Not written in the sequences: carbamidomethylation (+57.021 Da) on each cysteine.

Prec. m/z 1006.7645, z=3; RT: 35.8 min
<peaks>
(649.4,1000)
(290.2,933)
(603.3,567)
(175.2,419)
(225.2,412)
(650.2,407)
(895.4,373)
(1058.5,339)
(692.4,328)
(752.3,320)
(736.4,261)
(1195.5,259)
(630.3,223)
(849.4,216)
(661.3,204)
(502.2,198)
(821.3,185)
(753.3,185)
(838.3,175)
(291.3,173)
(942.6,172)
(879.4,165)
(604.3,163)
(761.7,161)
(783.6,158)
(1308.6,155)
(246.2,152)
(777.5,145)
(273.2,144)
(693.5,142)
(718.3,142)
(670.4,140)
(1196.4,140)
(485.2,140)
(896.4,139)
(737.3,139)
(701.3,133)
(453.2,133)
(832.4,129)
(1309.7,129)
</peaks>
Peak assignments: y1+ at 175.2, y2+ at 290.2, y4+ at 502.2, y6+ at 630.3, y7+ at 701.3, y8+ at 838.3, y9+ at 895.4, y10+ at 1058.5, y11+ at 1195.5, y12+ at 1308.6, y15++ at 783.6, b2+ at 225.2, b6+ at 736.4, b7+ at 849.4, b12++ at 670.4, y2-NH3+ at 273.2, y4-NH3+ at 485.2, y22+++ or b14-H2O++ at 761.7, y8-NH3+ or a7+ at 821.3, b7-NH3+ or y16-NH3++ at 832.4, b6+ M+1 at 737.3, y9+ M+1 at 896.4, y11+ M+1 at 1196.4, y12+ M+1 at 1309.7
Candidate sequences:
- HSSYTCICGSGENSAVLHYGHAGAPN(+0.98)DR (prob. 0.99)
Mods: deamidation on N26 | Elemental formula: C124H184N40O45S2 | Precursor error: -2.1 ppm | Intensity explained: 56% | Protein match: Xaa-Pro dipeptidase (PEPD, P12955) | Residues: 238-265 | Taxon: Homo sapiens

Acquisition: The sample was prepared from Homo sapiens. The sample: run type: fraction series; strain: HCCLM3; material: cultured cells; health: hepatocellular carcinoma; medium: DMEM with 10% fetal bovine serum; extract: whole-cell lysate tryptic peptides, high-pH reversed-phase fractionated; fraction: 6. The protein sample was treated with trypsin for digestion. Fragmentation: HCD; instrument: Q Exactive HF. Fragment m/z values are accurate only to about 0.5.